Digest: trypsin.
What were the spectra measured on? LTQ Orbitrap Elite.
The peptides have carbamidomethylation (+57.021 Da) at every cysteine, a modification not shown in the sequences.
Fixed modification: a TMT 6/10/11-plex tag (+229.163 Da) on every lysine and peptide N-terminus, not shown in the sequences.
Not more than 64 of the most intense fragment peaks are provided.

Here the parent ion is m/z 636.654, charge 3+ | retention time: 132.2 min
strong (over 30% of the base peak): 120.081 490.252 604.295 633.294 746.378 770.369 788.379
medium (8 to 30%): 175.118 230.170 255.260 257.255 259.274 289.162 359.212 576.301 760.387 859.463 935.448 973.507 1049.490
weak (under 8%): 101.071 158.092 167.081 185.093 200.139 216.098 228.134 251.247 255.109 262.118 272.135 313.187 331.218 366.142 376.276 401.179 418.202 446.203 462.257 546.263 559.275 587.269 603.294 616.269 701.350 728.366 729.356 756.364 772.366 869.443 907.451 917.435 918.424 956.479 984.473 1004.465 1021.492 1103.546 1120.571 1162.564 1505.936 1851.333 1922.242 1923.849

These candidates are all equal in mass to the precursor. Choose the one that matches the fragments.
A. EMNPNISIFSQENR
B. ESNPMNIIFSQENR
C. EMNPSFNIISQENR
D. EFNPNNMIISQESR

C - EMNPSFNIISQENR.

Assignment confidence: 0.99
Fragment matches: {"604.295": "b3+", "746.378": "y6+", "633.294": "y5+", "120.081": "imm(F)", "770.369": "b5-H2O+", "490.252": "b2+", "788.379": "b5+", "1049.490": "b7+", "973.507": "y8+", "859.463": "y7+", "576.301": "a3+", "359.212": "b1+", "935.448": "b6+", "230.170": "whole tag", "760.387": "a5+", "289.162": "y2+", "175.118": "y1+", "200.139": "NI-CO internal", "262.118": "FN internal", "1120.571": "y9+", "216.098": "SQ internal", "272.135": "y2-NH3+", "907.451": "a6+", "546.263": "y4+", "1021.492": "a7+", "167.081": "PS-H2O internal", "462.257": "a2+", "418.202": "y3+", "729.356": "y6-NH3+", "616.269": "y5-NH3+", "701.350": "b4+", "1103.546": "y9-NH3+", "158.092": "y1-NH3+", "587.269": "b3-NH3+", "1162.564": "b8+", "228.134": "NI internal", "956.479": "y8-NH3+", "918.424": "b6-NH3+", "401.179": "y3-NH3+", "331.218": "a1+", "917.435": "b6-H2O+", "446.203": "NPSF internal", "185.093": "PS internal", "728.366": "y6-H2O+", "101.071": "imm(Q)"}